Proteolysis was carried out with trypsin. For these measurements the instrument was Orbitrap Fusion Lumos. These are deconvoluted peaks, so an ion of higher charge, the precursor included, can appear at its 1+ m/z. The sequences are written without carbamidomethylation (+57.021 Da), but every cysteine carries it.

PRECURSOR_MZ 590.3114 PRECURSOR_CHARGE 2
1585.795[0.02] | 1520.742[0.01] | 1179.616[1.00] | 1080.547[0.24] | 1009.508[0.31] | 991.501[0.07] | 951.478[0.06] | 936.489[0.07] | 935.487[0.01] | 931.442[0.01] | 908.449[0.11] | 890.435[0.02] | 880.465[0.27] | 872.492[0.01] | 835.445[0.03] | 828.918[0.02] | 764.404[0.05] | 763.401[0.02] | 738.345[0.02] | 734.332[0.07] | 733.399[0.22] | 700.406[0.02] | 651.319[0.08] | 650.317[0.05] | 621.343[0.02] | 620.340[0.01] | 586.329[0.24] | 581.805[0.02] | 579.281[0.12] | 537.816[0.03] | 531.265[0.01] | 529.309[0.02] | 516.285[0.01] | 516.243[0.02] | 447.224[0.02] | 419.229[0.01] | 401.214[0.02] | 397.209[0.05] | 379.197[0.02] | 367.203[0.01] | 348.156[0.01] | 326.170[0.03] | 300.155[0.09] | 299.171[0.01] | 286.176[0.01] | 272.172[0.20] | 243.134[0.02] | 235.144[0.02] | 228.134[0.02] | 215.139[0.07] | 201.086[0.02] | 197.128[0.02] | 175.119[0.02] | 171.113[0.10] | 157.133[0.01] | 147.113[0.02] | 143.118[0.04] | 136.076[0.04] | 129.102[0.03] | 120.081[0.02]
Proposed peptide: VAEFFGKEPR
How sure: very strong
Modifications: none
Theoretical neutral mass: 1178.6084 Da
Matched intensity: 75%
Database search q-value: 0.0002
Observed mass: 1178.608 Da
Identified fragments: precursor = 1179.616 | y8 = 1009.508 | y7 = 880.465 | y5 = 586.329 | y9 = 1080.547 | y6 = 733.399 | y2 = 272.172 | b8 = 908.449 | b2 = 171.113 | b3 = 300.155 | b6 = 651.319 | y8-H2O = 991.501 | a2 = 143.118 | int. AE = 201.086 | b8-H2O = 890.435 | y4 = 529.309 | y1 = 175.119 | b4 = 447.224 | y3 = 401.214 | F immonium = 120.081 | a4 = 419.229 | int. AEF = 348.156 | y6^2 = 367.203